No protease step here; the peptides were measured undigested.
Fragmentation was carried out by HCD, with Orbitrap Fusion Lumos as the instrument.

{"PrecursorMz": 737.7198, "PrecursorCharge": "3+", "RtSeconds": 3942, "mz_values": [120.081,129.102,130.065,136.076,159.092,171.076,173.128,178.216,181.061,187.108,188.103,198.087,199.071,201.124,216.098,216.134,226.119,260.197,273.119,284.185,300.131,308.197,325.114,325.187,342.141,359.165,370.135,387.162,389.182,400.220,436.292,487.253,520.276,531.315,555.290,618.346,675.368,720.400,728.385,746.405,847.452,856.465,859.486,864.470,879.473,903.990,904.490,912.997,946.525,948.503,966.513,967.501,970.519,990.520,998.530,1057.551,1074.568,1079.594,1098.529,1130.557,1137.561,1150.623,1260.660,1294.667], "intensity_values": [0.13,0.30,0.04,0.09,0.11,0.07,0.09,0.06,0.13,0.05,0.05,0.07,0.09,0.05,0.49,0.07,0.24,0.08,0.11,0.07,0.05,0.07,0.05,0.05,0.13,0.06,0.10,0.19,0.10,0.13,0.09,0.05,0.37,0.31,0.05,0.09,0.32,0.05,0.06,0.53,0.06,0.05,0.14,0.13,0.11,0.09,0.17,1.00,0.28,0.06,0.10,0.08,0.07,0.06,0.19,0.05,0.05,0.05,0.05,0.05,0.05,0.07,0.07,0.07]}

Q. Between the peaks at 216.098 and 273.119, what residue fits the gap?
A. gap=57.021; residue=glycine (G); residue mass=57.021

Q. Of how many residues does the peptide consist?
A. 21 residues long.

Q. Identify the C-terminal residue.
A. Leucine or isoleucine, symbol L/I.

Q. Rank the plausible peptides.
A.
1. SQGNPPLKEWQSLAGSPSSKL, 0.99

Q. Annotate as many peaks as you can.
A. 260.197 y2; 531.315 y5; 618.346 y6; 675.368 y7; 746.405 y8; 859.486 y9; 946.525 y10; 1260.660 y12; 864.470 y16^2+; 912.997 y17^2+; 998.530 y19^2+; 216.098 b2; 273.119 b3; 387.162 b4; 1137.561 b10; 1057.551 y11-NH3; 903.990 y17-H2O^2+; 904.490 y17-NH3^2+; 198.087 b2-H2O; 199.071 b2-NH3; 370.135 b4-NH3; 188.103 a2; 359.165 a4; 173.128 internal SL-CO; 201.124 internal SL; 216.134 internal SK; 300.131 internal QGN; 308.197 internal PPL; 400.220 internal QSLA; 436.292 internal PPLK; 159.092 immonium W

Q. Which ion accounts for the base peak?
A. The ion at m/z 912.997 is y17^2+, corresponding to the last 17 residues (PPLKEWQSLAGSPSSKL), charge 2+.

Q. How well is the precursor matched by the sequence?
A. Expected m/z 737.7183; deviation +2.0 ppm.